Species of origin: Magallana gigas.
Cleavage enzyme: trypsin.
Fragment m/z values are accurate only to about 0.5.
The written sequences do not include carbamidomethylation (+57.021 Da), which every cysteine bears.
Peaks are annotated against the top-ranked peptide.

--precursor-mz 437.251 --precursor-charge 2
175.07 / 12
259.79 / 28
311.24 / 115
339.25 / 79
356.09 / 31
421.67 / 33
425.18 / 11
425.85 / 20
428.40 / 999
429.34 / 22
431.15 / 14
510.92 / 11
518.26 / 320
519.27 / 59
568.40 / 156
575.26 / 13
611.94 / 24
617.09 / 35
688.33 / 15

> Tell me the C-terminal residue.
It is arginine (R).

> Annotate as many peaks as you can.
175.07 [y1 +R]; 518.26 [y4 +PFV]; 259.79 [y4++]; 356.09 [b4]; 339.25 [b4-NH3]; 428.40 [p-H2O++]; 519.27 [y4 isotope]

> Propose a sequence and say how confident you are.
QGAVPFVR (99%)